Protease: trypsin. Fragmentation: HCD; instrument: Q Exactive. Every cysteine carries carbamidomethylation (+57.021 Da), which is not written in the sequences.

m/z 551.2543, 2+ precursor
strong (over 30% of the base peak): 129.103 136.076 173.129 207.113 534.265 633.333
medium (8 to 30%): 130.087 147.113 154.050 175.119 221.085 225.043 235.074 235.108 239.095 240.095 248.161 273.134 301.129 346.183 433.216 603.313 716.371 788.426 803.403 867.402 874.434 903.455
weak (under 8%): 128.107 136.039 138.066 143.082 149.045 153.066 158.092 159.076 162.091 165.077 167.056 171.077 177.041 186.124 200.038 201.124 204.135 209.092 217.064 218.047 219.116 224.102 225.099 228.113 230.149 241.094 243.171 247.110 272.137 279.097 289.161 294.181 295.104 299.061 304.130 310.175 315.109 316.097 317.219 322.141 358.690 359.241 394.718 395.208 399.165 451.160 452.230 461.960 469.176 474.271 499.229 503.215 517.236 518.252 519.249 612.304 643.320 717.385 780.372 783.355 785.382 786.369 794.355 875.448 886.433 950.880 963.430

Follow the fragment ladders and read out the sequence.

The precursor has m/z 551.2543 and charge 2+, which gives a neutral mass of 1100.494 Da.

y ladder (C-terminus first), start = water + proton (19.018):
y1 175.119: +156.101 = R
y2 289.161: +114.042 = N
y3 346.183: +57.022 = G
y4 433.216: +87.033 = S
y5 534.265: +101.049 = T
y6 633.333: +99.068 = V
y7 780.372: +147.039 = M(+15.99)
y8 867.402: +87.030 = S
From the last y ion to the intact peptide (MH+): 234.10 = a gap that could be A + Y, or F + S, or H + P

Reading the b ions from the N-terminus, with a proton (1.007) as the start:
b2 235.108: +234.101 = a gap that could be A + Y, or F + S, or H + P
b3 322.141: +87.033 = S
b4 469.176: +147.035 = M(+15.99)

What the steps support is {234.101}SM[Oxidation]VTSGNR; they leave the rest open.

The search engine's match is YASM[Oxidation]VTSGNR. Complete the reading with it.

- YA: calculated 234.100, observed 234.101
Whole peptide: calculated 1100.492 Da, measured 1100.494.

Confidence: secure
Peak assignments: imm(Y) (136.076) | y5 (534.265) | y6 (633.333) | a2 (207.113) | y8-CH4SO (803.403) | y4 (433.216) | b2 (235.108) | y1 (175.119) | y8 (867.402) | y9-CH4SO (874.434) | y7-CH4SO (716.371) | y3 (346.183) | b3-H2O (304.130) | b3 (322.141) | y7 (780.372) | y5-NH3 (517.236) | y2-NH3 (272.137) | b4 (469.176) | y2 (289.161) | y1-NH3 (158.092)